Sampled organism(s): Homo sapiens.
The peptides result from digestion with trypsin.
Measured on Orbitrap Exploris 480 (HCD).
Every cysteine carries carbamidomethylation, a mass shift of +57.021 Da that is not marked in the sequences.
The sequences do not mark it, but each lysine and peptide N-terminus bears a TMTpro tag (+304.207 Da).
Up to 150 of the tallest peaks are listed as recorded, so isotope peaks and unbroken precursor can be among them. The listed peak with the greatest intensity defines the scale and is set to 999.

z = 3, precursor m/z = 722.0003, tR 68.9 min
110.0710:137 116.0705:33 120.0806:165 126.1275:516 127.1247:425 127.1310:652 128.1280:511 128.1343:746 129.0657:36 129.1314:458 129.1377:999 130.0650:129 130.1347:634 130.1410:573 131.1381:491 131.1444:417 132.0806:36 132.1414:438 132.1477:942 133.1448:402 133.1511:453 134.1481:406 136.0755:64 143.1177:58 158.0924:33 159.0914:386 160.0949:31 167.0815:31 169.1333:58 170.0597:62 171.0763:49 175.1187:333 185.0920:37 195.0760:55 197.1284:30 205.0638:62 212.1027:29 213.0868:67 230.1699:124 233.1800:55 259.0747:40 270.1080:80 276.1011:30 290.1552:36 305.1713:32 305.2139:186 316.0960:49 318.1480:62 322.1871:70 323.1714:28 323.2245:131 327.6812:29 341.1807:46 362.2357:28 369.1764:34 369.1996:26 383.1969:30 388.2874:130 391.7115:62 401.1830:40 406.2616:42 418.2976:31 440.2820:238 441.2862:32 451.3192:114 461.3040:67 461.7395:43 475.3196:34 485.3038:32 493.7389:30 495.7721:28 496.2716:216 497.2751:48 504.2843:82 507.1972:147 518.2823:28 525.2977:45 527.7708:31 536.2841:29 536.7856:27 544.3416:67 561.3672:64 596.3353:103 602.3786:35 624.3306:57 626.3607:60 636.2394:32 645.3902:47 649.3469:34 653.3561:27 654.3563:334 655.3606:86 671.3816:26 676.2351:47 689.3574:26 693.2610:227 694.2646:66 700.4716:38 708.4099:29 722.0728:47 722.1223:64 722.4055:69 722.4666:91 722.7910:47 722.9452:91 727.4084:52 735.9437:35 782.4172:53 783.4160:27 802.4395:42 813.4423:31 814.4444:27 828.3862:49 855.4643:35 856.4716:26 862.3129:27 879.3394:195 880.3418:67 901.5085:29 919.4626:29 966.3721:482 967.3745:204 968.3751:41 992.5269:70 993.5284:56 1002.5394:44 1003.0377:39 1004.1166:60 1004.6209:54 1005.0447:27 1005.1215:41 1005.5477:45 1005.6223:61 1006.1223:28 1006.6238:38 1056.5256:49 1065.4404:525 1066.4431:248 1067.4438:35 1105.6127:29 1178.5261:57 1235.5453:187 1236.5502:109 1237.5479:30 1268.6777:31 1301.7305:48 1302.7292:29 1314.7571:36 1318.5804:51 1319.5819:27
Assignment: WYQM(+15.99)GIVSWGEGCDR
Probability correct: 99%
Modified residues: oxidation on M4
Theoretical neutral mass: 2162.9838 Da
Cleavages seen: 11 of 14
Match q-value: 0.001
Residues the ladder does not order: W1-Y2, G12-D14
Fragment assignments:
mz,ion
126.1275,reporter
127.1247,reporter
127.1310,reporter
128.1280,reporter
128.1343,reporter
129.1314,reporter
129.1377,reporter
130.1347,reporter
130.1410,reporter
131.1381,reporter
131.1444,reporter
132.1414,reporter
132.1477,reporter
133.1448,reporter
133.1511,reporter
134.1481,reporter
136.0755,immonium Y
158.0924,y1-17
159.0914,immonium W
160.0949,immonium W isotope
175.1187,y1
205.0638,int M(+15.99)G
276.1011,int QM(+15.99)
305.2139,cleaved tag
318.1480,int M(+15.99)GI
507.1972,y4
626.3607,a2
636.2394,y5
654.3563,b2
655.3606,b2 isotope
676.2351,y6-17
693.2610,y6
694.2646,y6 isotope
782.4172,b3
783.4160,b3 isotope
862.3129,y7-17
879.3394,y7
880.3418,y7 isotope
966.3721,y8
967.3745,y8 isotope
968.3751,y8 2nd isotope
1065.4404,y9
1066.4431,y9 isotope
1067.4438,y9 2nd isotope
1178.5261,y10
1235.5453,y11
1236.5502,y11 isotope
1237.5479,y11 2nd isotope
1318.5804,y12-64
1319.5819,y12-64 isotope